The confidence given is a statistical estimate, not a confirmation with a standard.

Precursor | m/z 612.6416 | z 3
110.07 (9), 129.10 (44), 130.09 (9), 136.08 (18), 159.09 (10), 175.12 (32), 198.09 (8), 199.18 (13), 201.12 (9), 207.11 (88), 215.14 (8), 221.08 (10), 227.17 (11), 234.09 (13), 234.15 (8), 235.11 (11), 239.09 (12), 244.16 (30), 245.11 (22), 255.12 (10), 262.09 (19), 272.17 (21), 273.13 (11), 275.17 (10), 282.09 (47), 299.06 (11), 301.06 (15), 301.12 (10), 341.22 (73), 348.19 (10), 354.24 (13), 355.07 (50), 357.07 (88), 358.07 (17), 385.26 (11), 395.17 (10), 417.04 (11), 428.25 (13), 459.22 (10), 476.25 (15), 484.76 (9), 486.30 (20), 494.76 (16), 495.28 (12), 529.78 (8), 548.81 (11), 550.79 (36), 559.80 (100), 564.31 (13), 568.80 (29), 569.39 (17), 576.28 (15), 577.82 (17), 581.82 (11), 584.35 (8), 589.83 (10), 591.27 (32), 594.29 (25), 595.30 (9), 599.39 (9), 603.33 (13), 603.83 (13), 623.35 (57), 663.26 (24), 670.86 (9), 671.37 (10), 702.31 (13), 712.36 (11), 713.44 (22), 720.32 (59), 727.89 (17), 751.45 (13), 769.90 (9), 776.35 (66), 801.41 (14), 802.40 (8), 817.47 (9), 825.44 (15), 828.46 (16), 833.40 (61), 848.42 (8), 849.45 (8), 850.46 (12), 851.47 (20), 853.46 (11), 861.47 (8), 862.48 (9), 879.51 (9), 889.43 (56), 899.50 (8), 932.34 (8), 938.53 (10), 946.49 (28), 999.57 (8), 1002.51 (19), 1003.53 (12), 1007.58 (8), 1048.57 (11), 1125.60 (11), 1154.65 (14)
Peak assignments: -
Hits: not identified
Neutral mass: 1834.903 Da
A peptide near this m/z would explain some peaks: KM[Oxidation]EEEILLLEDQNSK [z=3] - y2 234.15 | y3 348.19 | y5 591.27 | b5 663.26 | y6 720.32 | b6 776.35 | y7 833.40 | b7 889.43 | y8 946.49

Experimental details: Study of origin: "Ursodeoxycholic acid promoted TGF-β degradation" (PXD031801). The sample was taken from Mus musculus. Digested with trypsin. The measurements used Orbitrap Fusion Lumos as the mass spectrometer and HCD for fragmentation.